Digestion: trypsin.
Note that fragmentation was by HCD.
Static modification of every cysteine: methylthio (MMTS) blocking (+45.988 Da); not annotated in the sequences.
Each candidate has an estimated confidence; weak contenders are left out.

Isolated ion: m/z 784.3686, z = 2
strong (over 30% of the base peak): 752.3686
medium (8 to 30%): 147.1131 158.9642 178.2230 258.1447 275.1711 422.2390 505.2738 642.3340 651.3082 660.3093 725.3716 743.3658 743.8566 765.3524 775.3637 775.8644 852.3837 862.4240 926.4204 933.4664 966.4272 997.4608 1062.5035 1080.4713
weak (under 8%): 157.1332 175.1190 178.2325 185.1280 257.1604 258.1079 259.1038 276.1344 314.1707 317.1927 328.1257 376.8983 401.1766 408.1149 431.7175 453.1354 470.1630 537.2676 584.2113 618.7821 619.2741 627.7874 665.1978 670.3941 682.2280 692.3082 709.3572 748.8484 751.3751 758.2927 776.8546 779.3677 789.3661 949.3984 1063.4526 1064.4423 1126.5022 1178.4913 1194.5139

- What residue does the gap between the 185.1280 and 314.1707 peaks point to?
  Observed 129.0427, residue mass 129.0426, matched to glutamate (E).

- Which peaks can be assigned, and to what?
  y1+ 175.1190, y3+ 317.1927, y5+ 505.2738, y6+ 642.3340, y7+ 789.3661, y9+ 997.4608, y10+ 1126.5022, y11++ 627.7874, y12++ 692.3082, y13++ 748.8484, b2+ 185.1280, b3+ 314.1707, b7+ 779.3677, b9+ 1063.4526, y7-CH4SO+ 725.3716, y8-CH4SO+ 862.4240, y9-CH4SO+ 933.4664, y10-CH4SO+ 1062.5035, y11-H2O++ 618.7821, y11-NH3++ 619.2741, y12-CH4SO++ 660.3093, a2+ 157.1332, a7+ 751.3751, precursor-CH4SO++ 752.3686, precursor-H2O++ 775.3637, precursor-H2O++ isotope 775.8644

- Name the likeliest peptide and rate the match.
  ALEQEAHM[Oxidation]HSTAAR, probability 99%